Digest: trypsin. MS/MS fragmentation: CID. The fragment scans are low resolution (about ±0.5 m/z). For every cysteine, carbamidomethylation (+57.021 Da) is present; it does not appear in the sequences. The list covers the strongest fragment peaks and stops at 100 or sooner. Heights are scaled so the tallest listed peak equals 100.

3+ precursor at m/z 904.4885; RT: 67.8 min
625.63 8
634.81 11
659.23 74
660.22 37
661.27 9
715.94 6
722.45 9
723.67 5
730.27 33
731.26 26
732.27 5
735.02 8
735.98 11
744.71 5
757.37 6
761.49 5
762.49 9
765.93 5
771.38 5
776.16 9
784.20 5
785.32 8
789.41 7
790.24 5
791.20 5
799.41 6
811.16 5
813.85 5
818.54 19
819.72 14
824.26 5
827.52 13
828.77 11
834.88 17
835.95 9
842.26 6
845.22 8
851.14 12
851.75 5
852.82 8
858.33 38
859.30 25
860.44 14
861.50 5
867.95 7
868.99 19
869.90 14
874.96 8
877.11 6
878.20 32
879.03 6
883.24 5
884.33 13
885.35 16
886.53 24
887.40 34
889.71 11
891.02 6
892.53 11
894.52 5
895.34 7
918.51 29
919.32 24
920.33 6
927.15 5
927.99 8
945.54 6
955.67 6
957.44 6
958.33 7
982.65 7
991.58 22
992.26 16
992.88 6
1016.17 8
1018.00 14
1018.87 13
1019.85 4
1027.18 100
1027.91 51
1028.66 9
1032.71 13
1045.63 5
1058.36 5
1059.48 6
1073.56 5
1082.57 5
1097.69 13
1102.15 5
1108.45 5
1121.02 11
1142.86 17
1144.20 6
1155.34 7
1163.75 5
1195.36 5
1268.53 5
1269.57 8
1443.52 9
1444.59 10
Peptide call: VVSNFIAQALRDEPLTVQAPGTQTR
How sure: 50%
Also possible: VVSNFIAQAIRDEPLTVQAPGTQTR, 50%
Peak annotations, taking the likeliest candidate: 1027.18 (b19++); 659.23 (y6); 858.33 (y8); 730.27 (y7); 878.20 (b16++); 991.58 (b18++); 818.54 (b15-H2O++); 868.99 (b16-H2O++); 834.88 (y15++); 827.52 (b15++); 634.81 (y12++); 1444.59 (b13 13C); 1443.52 (b13); 722.45 (b13++ or y20+++); 1269.57 (b24++); 957.44 (y9); 1268.53 (y12); 1058.36 (y10)